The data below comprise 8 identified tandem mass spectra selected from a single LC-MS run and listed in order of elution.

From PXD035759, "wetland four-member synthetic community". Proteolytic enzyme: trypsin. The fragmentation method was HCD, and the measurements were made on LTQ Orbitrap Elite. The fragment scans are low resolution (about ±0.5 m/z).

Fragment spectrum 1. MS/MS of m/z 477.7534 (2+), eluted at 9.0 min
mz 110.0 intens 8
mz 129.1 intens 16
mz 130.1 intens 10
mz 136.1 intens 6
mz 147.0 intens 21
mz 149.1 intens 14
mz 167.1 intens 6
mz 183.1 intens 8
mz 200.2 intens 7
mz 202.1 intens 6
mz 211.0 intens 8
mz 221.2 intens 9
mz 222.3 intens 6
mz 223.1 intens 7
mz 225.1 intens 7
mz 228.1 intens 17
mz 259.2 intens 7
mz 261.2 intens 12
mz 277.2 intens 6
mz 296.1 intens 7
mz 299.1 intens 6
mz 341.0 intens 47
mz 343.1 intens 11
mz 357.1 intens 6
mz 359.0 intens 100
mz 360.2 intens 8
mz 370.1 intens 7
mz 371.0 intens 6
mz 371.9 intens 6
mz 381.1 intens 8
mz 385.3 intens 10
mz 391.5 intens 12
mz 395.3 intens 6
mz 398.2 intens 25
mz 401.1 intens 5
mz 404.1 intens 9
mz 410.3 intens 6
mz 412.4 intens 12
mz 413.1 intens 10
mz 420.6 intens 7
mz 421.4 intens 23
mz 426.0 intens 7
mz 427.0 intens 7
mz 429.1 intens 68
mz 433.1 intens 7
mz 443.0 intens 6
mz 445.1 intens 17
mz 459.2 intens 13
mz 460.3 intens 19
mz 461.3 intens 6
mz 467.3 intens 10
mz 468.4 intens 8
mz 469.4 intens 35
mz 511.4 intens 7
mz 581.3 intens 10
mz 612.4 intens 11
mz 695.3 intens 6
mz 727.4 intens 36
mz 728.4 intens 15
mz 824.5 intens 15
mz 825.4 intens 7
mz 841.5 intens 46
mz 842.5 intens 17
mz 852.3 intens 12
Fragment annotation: 147.0 [y1 +K], 261.2 [y2 +N], 398.2 [y3 +H], 511.4 [y4 +L], 612.4 [y5 +T], 727.4 [y6 +D], 841.5 [y7 +N], 421.4 [y7^2], 228.1 [b2 +IN], 343.1 [b3 +D], 129.1 [y1-18], 381.1 [y3-17], 211.0 [b2-17], 200.2 [a2], 110.0 [H immonium], 728.4 [y6 isotope], 842.5 [y7 isotope]
Top candidate: INDTLHNK
Confidence in the match: near certain
Close rivals: none in contention
PTMs: none; Backbone bonds with an ion: 7 of 7; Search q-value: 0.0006; Taxon: Ruminiclostridium cellulolyticum; Order not shown by the fragments: none

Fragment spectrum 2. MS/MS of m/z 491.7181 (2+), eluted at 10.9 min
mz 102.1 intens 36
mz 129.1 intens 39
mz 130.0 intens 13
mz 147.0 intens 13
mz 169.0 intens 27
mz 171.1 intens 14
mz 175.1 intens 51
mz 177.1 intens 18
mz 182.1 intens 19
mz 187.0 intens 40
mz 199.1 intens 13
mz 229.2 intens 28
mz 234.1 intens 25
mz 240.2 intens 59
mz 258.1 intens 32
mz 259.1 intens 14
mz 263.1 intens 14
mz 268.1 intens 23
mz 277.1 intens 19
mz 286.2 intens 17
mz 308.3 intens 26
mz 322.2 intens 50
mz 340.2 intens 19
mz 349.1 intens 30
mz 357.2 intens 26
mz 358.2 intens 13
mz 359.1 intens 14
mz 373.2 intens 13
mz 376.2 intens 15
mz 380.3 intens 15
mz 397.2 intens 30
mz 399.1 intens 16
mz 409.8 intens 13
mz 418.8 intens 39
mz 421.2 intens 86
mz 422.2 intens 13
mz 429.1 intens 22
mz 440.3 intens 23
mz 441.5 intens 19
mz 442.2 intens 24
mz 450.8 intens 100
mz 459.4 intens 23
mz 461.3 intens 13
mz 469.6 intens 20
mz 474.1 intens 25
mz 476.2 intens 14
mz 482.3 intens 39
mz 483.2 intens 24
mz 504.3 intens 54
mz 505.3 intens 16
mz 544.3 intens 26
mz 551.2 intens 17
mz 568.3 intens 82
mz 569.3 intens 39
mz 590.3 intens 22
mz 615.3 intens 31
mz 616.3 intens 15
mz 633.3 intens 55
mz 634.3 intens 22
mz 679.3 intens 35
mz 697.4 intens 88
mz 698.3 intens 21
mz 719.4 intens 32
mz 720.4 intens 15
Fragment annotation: 175.1 [y1 +R], 322.2 [y2 +M[Oxidation]], 421.2 [y3 +V], 568.3 [y4 +M[Oxidation]], 697.4 [y5 +E], 349.1 [y5^2], 187.0 [b2 +EG], 286.2 [b3 +V], 268.1 [b3-18], 397.2 [b4-18], 544.3 [b5-18], 102.1 [a1], 258.1 [a3], 422.2 [y3 isotope], 569.3 [y4 isotope], 698.3 [y5 isotope]
Top candidate: EGVEM[Oxidation]VM[Oxidation]R
Confidence in the match: near certain
Close rivals: none in contention
PTMs: oxidation on M5 and oxidation on M7; Backbone bonds with an ion: 6 of 7; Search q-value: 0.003; Taxon: Ruminiclostridium cellulolyticum; Order not shown by the fragments: E1-G2

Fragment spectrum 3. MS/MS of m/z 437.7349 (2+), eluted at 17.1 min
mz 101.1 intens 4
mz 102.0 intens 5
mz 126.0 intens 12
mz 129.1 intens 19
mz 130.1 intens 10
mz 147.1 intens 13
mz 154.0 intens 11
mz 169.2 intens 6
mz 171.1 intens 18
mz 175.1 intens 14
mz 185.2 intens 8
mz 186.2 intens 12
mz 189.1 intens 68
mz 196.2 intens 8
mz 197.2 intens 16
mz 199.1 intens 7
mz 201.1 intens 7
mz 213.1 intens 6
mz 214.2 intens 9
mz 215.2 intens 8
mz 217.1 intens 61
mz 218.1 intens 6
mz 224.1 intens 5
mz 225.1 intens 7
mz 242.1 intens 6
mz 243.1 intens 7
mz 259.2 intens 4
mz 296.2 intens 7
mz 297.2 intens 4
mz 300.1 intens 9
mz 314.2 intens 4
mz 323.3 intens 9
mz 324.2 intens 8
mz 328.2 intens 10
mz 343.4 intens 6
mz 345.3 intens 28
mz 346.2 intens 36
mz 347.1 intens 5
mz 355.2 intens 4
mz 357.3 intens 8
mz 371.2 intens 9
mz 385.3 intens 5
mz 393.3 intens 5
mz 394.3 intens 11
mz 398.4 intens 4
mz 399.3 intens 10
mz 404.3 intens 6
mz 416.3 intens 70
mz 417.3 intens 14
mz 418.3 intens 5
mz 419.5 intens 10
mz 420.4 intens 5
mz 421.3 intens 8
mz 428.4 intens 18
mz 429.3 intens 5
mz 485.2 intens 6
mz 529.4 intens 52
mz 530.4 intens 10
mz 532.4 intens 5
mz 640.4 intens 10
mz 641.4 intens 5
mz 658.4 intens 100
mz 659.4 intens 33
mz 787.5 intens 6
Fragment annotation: 175.1 [y1 +R], 345.3 [y3 +GL], 416.3 [y4 +A], 529.4 [y5 +I], 658.4 [y6 +E], 787.5 [y7 +E], 394.3 [y7^2], 217.1 [b2 +SE], 346.2 [b3 +E], 399.3 [y4-17], 640.4 [y6-18], 199.1 [b2-18], 189.1 [a2], 328.2 [y3-17 or b3-18], 417.3 [y4 isotope], 530.4 [y5 isotope], 659.4 [y6 isotope]
Top candidate: SEEIAGLR
Confidence in the match: near certain
Close rivals: none in contention
PTMs: none; Backbone bonds with an ion: 6 of 7; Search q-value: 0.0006; Taxon: Ruminiclostridium cellulolyticum; Order not shown by the fragments: G6-L7

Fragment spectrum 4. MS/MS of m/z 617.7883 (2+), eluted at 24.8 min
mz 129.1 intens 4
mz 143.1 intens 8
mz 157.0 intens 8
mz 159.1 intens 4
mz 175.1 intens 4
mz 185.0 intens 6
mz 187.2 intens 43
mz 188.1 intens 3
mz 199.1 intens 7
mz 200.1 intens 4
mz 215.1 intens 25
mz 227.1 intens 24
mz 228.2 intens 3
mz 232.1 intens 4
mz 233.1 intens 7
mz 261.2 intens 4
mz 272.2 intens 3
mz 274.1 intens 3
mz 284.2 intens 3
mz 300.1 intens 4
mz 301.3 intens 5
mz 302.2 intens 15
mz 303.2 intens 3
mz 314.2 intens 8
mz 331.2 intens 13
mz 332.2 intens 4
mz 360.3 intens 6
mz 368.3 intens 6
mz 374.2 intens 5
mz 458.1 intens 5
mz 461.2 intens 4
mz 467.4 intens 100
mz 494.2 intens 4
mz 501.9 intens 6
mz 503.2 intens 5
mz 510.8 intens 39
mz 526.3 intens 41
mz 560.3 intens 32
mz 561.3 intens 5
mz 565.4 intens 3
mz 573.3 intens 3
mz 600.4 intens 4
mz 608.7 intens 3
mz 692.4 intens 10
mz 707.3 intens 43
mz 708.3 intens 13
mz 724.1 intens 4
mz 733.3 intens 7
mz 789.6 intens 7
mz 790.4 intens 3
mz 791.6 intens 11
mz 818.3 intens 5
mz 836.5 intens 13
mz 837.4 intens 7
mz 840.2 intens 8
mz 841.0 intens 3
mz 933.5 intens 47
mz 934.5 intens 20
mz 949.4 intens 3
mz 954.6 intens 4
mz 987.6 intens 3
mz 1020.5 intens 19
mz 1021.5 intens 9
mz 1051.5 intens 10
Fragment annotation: 175.1 [y1 +R], 232.1 [y2 +G], 331.2 [y3 +V], 503.2 [y5 +GD], 560.3 [y6 +G], 707.3 [y7 +F], 836.5 [y8 +E], 933.5 [y9 +P], 467.4 [y9^2], 1020.5 [y10 +S], 510.8 [y10^2], 215.1 [b2 +DV], 302.2 [b3 +S], 314.2 [y3-17], 818.3 [y8-18], 284.2 [b3-18], 187.2 [a2], 274.1 [a3], 561.3 [y6 isotope], 708.3 [y7 isotope], 837.4 [y8 isotope], 934.5 [y9 isotope], 1021.5 [y10 isotope]
Top candidate: DVSPEFGGDVGR
Confidence in the match: near certain
Close rivals: none in contention
PTMs: none; Backbone bonds with an ion: 9 of 11; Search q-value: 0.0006; Taxon: Ruminiclostridium cellulolyticum; Order not shown by the fragments: D1-V2, G8-D9

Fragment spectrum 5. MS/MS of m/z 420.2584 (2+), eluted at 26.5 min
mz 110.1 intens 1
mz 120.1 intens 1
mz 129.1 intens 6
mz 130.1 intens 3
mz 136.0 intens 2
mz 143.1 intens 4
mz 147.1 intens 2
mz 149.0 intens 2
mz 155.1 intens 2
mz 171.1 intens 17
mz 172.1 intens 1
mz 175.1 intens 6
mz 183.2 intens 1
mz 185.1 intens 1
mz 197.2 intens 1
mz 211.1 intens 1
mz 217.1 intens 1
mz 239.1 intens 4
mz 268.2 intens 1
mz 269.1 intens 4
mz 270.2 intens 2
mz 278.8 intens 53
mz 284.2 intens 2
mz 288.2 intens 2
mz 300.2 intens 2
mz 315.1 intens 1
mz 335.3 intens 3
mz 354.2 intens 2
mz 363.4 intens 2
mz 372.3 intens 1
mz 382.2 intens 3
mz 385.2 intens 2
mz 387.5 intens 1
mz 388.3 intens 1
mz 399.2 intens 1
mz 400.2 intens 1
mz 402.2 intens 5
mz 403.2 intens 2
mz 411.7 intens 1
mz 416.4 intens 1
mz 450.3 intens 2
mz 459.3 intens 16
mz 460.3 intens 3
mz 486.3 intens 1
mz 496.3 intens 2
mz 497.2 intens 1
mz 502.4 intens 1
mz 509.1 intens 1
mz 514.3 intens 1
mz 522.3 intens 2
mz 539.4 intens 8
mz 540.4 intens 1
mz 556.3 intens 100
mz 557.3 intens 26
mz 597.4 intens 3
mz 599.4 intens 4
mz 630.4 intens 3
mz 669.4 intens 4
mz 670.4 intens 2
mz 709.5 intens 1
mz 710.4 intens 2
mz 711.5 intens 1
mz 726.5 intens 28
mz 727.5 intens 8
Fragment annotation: 175.1 [y1 +R], 402.2 [y3 +NL], 459.3 [y4 +G], 556.3 [y5 +P], 278.8 [y5^2], 669.4 [y6 +L], 335.3 [y6^2], 726.5 [y7 +G], 171.1 [b2 +IG], 284.2 [b3 +L], 539.4 [y5-17], 143.1 [a2], 403.2 [y3 isotope], 460.3 [y4 isotope], 540.4 [y5-17 isotope], 557.3 [y5 isotope], 670.4 [y6 isotope], 727.5 [y7 isotope]
Top candidate: IGLPGNLR
Confidence in the match: near certain
Close rivals: none in contention
PTMs: none; Backbone bonds with an ion: 6 of 7; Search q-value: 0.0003; Taxon: Ruminiclostridium cellulolyticum; Order not shown by the fragments: N6-L7

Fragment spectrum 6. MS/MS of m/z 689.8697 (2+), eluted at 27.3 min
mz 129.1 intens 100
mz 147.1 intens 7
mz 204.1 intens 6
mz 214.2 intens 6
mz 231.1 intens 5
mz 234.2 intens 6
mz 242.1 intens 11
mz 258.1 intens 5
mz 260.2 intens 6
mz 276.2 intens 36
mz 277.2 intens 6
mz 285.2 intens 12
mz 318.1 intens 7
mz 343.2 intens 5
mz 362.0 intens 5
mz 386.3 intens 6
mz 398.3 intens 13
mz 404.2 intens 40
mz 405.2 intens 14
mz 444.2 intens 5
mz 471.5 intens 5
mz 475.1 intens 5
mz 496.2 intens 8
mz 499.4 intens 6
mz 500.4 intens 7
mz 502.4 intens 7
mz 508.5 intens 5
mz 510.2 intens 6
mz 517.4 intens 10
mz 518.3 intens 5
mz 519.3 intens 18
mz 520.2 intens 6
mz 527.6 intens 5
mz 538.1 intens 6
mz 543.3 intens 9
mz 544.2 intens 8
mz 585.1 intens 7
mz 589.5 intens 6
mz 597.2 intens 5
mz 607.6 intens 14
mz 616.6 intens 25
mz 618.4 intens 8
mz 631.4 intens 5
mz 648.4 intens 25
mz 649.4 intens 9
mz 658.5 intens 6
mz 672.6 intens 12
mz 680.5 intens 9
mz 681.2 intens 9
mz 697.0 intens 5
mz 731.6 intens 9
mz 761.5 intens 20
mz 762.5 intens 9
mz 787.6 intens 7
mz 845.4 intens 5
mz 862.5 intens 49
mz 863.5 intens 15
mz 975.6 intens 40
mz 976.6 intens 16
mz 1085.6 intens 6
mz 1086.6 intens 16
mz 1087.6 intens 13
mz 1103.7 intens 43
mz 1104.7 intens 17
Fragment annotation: 147.1 [y1 +K], 204.1 [y2 +G], 318.1 [y3 +N], 519.3 [y5 +NS], 648.4 [y6 +E], 761.5 [y7 +I], 862.5 [y8 +T], 975.6 [y9 +I], 1103.7 [y10 +Q], 616.6 [y11^2 +K], 276.2 [b2 +FK], 404.2 [b3 +Q], 517.4 [b4 +I], 618.4 [b5 +T], 731.6 [b6 +I], 129.1 [y1-18], 502.4 [y5-17], 631.4 [y6-17], 845.4 [y8-17], 1085.6 [y10-18], 1086.6 [y10-17], 607.6 [y11-18^2], 258.1 [b2-18], 386.3 [b3-18], 499.4 [b4-18], 500.4 [b4-17], 681.2 [precursor-18^2], 520.2 [y5 isotope], 649.4 [y6 isotope], 762.5 [y7 isotope], 863.5 [y8 isotope], 976.6 [y9 isotope], 1087.6 [y10-17 isotope], 1104.7 [y10 isotope]
Top candidate: FKQITIENSNGK
Confidence in the match: near certain
Close rivals: none in contention
PTMs: none; Backbone bonds with an ion: 10 of 11; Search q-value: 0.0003; Taxon: Ruminiclostridium cellulolyticum; Order not shown by the fragments: N8-S9

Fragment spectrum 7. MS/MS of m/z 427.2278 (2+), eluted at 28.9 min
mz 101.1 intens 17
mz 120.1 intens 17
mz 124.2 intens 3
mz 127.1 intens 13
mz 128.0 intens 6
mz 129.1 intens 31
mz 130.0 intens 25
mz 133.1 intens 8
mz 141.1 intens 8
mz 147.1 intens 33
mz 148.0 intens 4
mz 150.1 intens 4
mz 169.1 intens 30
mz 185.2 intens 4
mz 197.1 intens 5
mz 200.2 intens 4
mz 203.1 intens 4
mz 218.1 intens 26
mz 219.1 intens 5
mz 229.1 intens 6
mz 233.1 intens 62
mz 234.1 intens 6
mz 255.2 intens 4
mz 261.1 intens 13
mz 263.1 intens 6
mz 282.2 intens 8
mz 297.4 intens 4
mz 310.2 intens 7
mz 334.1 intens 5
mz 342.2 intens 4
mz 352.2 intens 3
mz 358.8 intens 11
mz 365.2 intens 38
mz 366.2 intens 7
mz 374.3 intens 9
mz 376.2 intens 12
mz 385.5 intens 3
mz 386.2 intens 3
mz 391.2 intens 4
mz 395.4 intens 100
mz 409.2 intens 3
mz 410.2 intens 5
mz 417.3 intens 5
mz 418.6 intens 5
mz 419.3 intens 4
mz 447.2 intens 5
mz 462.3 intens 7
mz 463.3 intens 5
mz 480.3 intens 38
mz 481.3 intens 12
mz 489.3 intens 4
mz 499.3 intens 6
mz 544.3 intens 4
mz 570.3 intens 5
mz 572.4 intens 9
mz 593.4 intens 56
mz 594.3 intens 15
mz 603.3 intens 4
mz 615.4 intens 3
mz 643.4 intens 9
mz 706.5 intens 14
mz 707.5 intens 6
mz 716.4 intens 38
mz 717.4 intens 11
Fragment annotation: 147.1 [y1 +K], 218.1 [y2 +A], 365.2 [y3 +F], 480.3 [y4 +D], 593.4 [y5 +I], 706.5 [y6 +L], 261.1 [b2 +M[Oxidation]L], 374.3 [b3 +I], 489.3 [b4 +D], 129.1 [y1-18], 200.2 [y2-18], 462.3 [y4-18], 233.1 [a2], 120.1 [F immonium], 366.2 [y3 isotope], 481.3 [y4 isotope], 594.3 [y5 isotope]
Top candidate: M[Oxidation]LIDFAK
Confidence in the match: near certain
Close rivals: none in contention
PTMs: oxidation on M1; Backbone bonds with an ion: 6 of 6; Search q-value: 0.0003; Taxon: Ruminiclostridium cellulolyticum; Order not shown by the fragments: none

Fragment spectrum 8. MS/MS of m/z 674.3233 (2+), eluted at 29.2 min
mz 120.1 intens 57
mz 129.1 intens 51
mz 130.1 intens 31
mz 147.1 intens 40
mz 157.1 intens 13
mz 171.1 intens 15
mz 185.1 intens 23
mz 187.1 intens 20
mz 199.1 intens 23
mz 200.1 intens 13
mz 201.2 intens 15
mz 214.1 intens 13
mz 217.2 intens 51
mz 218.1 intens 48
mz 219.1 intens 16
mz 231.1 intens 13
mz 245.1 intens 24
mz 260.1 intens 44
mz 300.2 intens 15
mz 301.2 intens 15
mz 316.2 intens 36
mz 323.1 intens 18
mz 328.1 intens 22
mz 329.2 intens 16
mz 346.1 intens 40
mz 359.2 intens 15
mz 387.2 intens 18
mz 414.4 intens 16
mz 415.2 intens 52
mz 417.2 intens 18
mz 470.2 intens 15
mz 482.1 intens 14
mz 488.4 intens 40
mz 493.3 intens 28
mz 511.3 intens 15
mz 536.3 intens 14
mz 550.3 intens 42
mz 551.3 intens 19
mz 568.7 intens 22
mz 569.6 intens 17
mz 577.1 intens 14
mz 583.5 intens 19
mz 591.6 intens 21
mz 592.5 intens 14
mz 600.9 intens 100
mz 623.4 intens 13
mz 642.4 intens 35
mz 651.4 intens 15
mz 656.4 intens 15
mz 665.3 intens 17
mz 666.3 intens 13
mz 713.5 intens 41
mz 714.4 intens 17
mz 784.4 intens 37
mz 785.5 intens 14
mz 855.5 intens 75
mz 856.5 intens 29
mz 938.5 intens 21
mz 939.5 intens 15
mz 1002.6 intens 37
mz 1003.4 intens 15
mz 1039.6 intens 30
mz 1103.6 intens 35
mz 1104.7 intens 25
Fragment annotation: 147.1 [y1 +K], 550.3 [y5], 713.5 [y6 +Y], 784.4 [y7 +A], 855.5 [y8 +A], 1002.6 [y9 +M[Oxidation]], 1103.6 [y10 +T], 600.9 [y11^2 +P], 245.1 [b2 +FP], 129.1 [y1-18], 201.2 [y2-17], 217.2 [a2], 536.3 [a5], 328.1 [b3-18 or y3-18], 346.1 [y3 or b3], 493.3 [b4 or y4], 665.3 [precursor-18^2], 551.3 [y5 isotope], 714.4 [y6 isotope], 785.5 [y7 isotope], 856.5 [y8 isotope], 1003.4 [y9 isotope], 1104.7 [y10 isotope]
Top candidate: FPTM[Oxidation]AAYGFQAK
Confidence in the match: near certain
Close rivals: none in contention
PTMs: oxidation on M4; Backbone bonds with an ion: 8 of 11; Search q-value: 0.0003; Taxon: Ruminiclostridium cellulolyticum; Order not shown by the fragments: G8-A11